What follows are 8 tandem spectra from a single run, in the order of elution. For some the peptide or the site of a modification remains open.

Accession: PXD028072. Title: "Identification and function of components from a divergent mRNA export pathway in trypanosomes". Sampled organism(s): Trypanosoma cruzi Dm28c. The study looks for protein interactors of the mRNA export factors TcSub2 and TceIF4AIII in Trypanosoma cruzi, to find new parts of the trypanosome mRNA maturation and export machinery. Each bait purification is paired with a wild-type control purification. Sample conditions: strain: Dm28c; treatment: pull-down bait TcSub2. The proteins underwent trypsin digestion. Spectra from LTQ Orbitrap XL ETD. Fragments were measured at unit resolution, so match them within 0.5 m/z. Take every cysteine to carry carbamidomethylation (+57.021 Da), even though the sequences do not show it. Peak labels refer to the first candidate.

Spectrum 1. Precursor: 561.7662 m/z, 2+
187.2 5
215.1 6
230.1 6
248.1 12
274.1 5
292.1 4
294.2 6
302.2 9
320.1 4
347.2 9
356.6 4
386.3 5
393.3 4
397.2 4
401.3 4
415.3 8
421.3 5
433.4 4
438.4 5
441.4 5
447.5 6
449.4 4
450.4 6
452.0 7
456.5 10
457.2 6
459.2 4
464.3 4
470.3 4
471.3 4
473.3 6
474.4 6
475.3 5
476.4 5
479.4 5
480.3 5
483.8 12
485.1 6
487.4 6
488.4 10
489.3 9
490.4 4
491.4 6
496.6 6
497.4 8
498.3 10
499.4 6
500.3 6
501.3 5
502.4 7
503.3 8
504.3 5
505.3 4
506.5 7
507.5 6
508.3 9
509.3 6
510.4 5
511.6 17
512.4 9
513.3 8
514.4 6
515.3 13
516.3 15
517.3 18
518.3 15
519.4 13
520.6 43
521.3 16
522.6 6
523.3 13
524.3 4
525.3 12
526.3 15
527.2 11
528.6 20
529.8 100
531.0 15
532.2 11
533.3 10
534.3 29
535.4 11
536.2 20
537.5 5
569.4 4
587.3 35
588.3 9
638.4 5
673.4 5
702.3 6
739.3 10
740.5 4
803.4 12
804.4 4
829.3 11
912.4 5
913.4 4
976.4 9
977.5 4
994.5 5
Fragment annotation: {"y4": 450.4, "y5 +H": 587.3, "y7 +TD": 803.4, "y8(2+) +Y": 483.8, "b2 +(fo)-KY": 320.1, "b3 +T": 421.3, "b4 +D": 536.2, "b5 +H": 673.4, "b7 +GV": 829.3, "b8 +M(ox)": 976.4, "b2-H2O": 302.2, "a2": 292.1, "y5 13C": 588.3, "y7 13C": 804.4, "b8 13C": 977.5}
Peptide matches:
* (fo)-KYTDHGVM(ox)K (0.25)
* K(fo)YTDHGVM(ox)K (0.25)
* KYT(fo)DHGVM(ox)K (0.10)
Measured neutral mass: 1121.518 Da

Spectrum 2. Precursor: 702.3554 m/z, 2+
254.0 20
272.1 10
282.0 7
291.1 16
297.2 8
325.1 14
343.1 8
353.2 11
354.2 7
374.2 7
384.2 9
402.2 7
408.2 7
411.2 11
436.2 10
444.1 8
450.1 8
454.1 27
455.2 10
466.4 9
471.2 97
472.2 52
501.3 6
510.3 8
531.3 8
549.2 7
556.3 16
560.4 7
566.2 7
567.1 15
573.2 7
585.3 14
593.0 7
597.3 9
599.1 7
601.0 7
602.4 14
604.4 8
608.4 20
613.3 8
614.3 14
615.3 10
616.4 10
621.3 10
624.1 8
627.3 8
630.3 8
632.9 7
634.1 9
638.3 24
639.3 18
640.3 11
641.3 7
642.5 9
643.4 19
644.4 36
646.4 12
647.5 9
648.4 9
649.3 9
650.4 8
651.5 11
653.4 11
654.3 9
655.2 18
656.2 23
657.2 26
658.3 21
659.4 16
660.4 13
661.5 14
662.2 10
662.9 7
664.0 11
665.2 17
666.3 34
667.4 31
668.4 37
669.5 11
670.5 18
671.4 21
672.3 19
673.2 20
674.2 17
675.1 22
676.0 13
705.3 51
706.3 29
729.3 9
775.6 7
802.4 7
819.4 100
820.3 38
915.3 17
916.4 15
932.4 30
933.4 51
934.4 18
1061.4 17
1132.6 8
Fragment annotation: {"y3 +AQR": 374.2, "y4 +P": 471.2, "y5 +H": 608.4, "y6 +P": 705.3, "y6(2+)": 353.2, "y7 +N": 819.4, "y8 +I": 932.4, "y9 +E": 1061.4, "y9(2+)": 531.3, "y10 +A": 1132.6, "y11(2+) +A": 602.4, "b3 +(ac)-ASA": 272.1, "b4 +A": 343.1, "b6 +EI": 585.3, "b9 +NPH": 933.4, "y7-NH3": 802.4, "b3-H2O": 254.0, "b4-H2O": 325.1, "b5-H2O": 454.1, "b5-H2O 13C": 455.2, "y6 13C": 706.3, "y7 13C": 820.3, "b9 13C": 934.4}
Peptide matches:
* (ac)-ASAAEINPHPAQR (0.75)
Measured neutral mass: 1402.696 Da

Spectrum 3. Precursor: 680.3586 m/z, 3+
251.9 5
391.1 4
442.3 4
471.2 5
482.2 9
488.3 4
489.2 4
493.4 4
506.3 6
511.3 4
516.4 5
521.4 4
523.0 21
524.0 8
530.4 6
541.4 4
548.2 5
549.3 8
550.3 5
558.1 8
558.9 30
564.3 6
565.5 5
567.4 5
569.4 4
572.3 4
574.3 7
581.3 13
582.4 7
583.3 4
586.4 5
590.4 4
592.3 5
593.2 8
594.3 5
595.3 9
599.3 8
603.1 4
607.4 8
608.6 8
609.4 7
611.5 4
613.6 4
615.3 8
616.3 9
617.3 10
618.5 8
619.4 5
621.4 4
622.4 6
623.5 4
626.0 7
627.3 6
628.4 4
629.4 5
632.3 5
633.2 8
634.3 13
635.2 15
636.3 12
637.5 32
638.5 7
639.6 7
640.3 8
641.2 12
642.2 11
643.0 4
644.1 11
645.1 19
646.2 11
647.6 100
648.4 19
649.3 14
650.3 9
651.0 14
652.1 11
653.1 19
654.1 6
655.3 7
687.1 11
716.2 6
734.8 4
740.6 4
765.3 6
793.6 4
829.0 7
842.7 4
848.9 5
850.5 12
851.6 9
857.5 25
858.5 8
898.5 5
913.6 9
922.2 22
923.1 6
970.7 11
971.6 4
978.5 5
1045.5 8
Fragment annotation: {"y4": 482.2, "y5 +V": 581.3, "y8 +GIV": 850.5, "y9 +Q": 978.5, "y12(2+) +PHC": 687.1, "y15(2+) +GQK(fo)": 857.5, "y16(2+) +E": 922.2, "y17(2+) +P": 970.7, "y17(3+)": 647.6, "b5": 511.3, "b10(2+)": 595.3, "y5 13C": 582.4}
Peptide matches:
* VPEGQK(fo)PHCQGIVVVHAR (0.85)
Taxon: Trypanosoma cruzi | Measured neutral mass: 2038.054 Da

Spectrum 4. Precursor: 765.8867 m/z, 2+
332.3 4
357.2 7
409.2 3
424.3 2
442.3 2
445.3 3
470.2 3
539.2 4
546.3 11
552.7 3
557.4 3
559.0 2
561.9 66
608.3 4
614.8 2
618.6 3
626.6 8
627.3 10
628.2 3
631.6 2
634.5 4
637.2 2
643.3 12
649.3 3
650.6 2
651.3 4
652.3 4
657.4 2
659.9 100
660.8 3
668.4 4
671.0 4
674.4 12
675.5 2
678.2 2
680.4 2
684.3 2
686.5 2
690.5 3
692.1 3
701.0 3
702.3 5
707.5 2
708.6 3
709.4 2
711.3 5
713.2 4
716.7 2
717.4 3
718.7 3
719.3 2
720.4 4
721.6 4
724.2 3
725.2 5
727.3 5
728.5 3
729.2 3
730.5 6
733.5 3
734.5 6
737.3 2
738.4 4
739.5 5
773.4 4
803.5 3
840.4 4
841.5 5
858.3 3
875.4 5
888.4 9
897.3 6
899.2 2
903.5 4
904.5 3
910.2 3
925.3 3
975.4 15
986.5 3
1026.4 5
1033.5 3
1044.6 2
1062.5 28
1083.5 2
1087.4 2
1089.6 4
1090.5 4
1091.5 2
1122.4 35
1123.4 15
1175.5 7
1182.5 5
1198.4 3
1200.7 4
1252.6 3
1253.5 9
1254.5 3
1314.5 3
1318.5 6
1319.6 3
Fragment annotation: {"y8": 903.5, "y10 +GE": 1089.6, "y11 +Y": 1252.6, "b6": 727.3, "b7 +N": 841.5, "b9 +EI": 1083.5, "b10 +V": 1182.5, "b11 +A": 1253.5, "b5-H2O": 608.3, "b6-H2O": 709.4, "y11(2+) or b5": 626.6, "b11 13C": 1254.5}
Peptide matches:
* LYYGETNEIVAEK picked at isotope +2 (0.75)
Measured neutral mass: 1529.759 Da (M+2 peak)

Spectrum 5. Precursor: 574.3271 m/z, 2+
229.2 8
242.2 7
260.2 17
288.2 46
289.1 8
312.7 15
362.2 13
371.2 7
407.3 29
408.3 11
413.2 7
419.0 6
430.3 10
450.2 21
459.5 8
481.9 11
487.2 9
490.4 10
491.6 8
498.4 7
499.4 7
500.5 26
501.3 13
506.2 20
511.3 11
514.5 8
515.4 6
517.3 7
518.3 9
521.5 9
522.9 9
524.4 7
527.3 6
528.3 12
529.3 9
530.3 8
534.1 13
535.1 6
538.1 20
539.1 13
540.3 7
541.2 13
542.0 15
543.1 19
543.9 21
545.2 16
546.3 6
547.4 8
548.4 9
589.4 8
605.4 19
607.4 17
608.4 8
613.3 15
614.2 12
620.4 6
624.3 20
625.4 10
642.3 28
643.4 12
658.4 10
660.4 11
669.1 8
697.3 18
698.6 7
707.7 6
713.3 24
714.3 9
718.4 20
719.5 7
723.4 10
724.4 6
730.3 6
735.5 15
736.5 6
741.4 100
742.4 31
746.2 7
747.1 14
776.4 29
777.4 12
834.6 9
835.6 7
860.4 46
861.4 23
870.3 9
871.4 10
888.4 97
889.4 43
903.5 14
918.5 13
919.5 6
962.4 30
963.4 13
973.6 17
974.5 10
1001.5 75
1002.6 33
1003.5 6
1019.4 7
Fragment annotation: {"y2 +LK": 260.2, "y3 +F": 407.3, "y4 +V": 506.2, "y5 +T": 607.4, "y6 +Q": 735.5, "y7 +V": 834.6, "b3 +(ac)-RDV": 413.2, "b4 +Q": 541.2, "b5 +T": 642.3, "b6 +V": 741.4, "b7 +F": 888.4, "b8 +L": 1001.5, "y2-H2O": 242.2, "y5-H2O": 589.4, "y6-NH3": 718.4, "b4-NH3": 524.4, "b5-H2O": 624.3, "b6-H2O": 723.4, "b7-NH3": 871.4, "y3 13C": 408.3, "y5 13C": 608.4, "b5-H2O 13C": 625.4, "b5 13C": 643.4, "y6-NH3 13C": 719.5, "y6 13C": 736.5, "b6 13C": 742.4, "b7 13C": 889.4, "b8 13C": 1002.6}
Peptide matches:
* (ac)-RDVQTVFLK (0.80)
Measured neutral mass: 1146.640 Da

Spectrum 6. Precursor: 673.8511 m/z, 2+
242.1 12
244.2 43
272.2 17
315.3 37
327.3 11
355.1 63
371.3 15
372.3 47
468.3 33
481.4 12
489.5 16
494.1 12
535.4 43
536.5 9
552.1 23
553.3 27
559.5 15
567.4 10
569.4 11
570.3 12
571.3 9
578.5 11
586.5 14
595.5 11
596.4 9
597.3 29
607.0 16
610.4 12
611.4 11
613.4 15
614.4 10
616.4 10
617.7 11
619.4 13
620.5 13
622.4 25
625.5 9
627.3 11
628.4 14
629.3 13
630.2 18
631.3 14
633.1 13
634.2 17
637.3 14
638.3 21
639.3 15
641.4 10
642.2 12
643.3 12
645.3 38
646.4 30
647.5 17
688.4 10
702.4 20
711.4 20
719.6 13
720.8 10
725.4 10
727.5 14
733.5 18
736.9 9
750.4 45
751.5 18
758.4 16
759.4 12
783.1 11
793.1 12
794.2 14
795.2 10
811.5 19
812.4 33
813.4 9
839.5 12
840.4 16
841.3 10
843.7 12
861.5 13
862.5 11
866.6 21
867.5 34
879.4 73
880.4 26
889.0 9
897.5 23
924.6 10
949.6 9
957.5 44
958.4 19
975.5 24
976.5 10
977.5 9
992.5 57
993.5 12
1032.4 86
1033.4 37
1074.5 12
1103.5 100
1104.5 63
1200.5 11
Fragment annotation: {"y2 +PK": 244.2, "y3 +A": 315.3, "y4 +G": 372.3, "y5 +Y": 535.4, "y6 +S": 622.4, "y7 +Q": 750.4, "y8 +E": 879.4, "y9 +I": 992.5, "y10(2+) +I": 553.3, "b2 +(fo)-NV": 242.1, "b3 +I": 355.1, "b4 +I": 468.3, "b5 +E": 597.3, "b6 +Q": 725.4, "b7 +S": 812.4, "b8 +Y": 975.5, "b9 +G": 1032.4, "b10 +A": 1103.5, "b8-H2O": 957.5, "a3": 327.3, "y5 13C": 536.5, "y7 13C": 751.5, "b7 13C": 813.4, "y8 13C": 880.4, "b8 13C": 976.5, "y9 13C": 993.5, "b9 13C": 1033.4, "b10 13C": 1104.5}
Peptide matches:
* (fo)-NVIIEQSYGAPK (0.90)
Measured neutral mass: 1345.688 Da

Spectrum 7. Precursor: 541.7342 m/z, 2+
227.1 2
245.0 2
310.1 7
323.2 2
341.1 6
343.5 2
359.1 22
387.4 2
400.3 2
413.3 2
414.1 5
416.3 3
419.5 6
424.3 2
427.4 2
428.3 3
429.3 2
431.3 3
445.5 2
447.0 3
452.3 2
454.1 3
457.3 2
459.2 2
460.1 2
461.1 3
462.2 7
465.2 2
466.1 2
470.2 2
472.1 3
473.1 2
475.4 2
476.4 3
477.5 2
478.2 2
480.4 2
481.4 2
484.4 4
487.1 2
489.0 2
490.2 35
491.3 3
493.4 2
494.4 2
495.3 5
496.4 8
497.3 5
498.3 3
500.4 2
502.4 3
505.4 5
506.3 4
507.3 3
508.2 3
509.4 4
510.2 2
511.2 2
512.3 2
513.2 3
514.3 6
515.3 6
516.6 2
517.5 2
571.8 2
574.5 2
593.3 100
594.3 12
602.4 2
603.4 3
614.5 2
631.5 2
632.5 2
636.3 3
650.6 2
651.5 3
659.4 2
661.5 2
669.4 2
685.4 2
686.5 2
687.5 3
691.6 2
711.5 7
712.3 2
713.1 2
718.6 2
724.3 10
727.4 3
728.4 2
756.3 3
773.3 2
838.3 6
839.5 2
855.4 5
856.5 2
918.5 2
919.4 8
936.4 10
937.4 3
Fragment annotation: {"y2 +YK": 310.1, "y3 +W": 496.4, "y4 +P": 593.3, "y5 +M": 724.3, "y6 +N": 838.3, "b2 +(fo)-SE": 245.0, "b3 +N": 359.1, "b4 +M": 490.2, "b7 +PWY": 936.4, "b2-H2O": 227.1, "b3-H2O": 341.1, "b4-H2O": 472.1, "b6-NH3": 756.3, "b7-NH3": 919.4, "a4": 462.2, "b4 13C": 491.3, "y4 13C": 594.3, "y6 13C": 839.5, "b7 13C": 937.4}
Peptide matches:
* (fo)-SENMPWYK (0.75)
* S(fo)ENMPWYK (0.15)
Taxon: Trypanosoma cruzi | Measured neutral mass: 1081.454 Da

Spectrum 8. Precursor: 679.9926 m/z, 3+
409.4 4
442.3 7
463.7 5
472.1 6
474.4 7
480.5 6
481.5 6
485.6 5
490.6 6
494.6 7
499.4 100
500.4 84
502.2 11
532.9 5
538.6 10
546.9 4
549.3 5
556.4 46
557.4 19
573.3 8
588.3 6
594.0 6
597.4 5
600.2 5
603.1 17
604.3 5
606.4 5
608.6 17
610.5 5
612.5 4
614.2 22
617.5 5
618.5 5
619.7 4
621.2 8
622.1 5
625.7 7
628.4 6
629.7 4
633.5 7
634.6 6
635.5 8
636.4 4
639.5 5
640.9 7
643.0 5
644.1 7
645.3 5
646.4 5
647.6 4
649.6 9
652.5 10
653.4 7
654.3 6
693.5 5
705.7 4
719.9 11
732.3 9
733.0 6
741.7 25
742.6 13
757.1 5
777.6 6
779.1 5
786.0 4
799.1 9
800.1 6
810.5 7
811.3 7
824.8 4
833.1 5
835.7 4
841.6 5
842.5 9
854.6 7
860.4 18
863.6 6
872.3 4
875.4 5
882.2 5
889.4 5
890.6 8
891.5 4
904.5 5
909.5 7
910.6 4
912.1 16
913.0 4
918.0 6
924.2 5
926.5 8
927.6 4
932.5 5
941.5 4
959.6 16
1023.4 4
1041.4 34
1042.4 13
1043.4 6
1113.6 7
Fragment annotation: {"y4": 556.4, "y8(2+)": 499.4, "y10(2+) +ED": 621.2, "y15(3+)": 614.2, "b9": 1041.4, "b13(2+) or y12-NH3(2+)": 741.7, "y4 13C": 557.4, "b9 13C": 1042.4}
Peptide matches:
* (fo)-GLPEDTREDAVRDFFSR (0.55)
* GLPEDT(fo)REDAVRDFFSR (0.30)
Taxon: Trypanosoma cruzi | Measured neutral mass: 2036.956 Da